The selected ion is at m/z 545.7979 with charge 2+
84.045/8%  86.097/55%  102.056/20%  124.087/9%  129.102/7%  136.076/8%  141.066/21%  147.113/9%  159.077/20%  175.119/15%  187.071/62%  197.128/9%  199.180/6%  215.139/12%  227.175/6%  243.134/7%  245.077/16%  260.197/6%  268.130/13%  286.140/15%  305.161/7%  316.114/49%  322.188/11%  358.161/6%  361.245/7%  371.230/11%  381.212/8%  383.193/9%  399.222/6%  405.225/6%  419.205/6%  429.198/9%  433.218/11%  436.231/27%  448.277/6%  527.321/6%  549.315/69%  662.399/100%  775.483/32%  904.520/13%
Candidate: ADEILLNFR [99%]
Mods: none
Monoisotopic mass: 1089.5819 Da
Error: -0.6 ppm
Matched intensity: 77%
Bond coverage: 7 of 8
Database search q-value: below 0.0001
From protein: Paramyosin, short form (Prm, P35416)
Location: 87-95
Assignments: 84.045 imm. E-H2O, 86.097 imm. L/I, 102.056 imm. E, 159.077 a(2), 175.119 y(1), 187.071 b(2), 199.180 internal IL-CO, 215.139 internal EI-CO, 227.175 internal IL, 243.134 internal EI, 245.077 internal DE, 305.161 y(2)-NH3, 316.114 b(3), 322.188 y(2), 358.161 internal DEI, 419.205 y(3)-NH3, 429.198 b(4), 436.231 y(3), 549.315 y(4), 662.399 y(5), 775.483 y(6), 904.520 y(7)

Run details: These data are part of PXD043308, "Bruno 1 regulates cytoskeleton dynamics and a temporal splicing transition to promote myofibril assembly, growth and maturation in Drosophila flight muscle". The origin of the sample is Drosophila melanogaster. Recorded for this sample: material: flight muscle. Digestion enzyme: trypsin. Instrument: Q Exactive HF (fragmentation by HCD).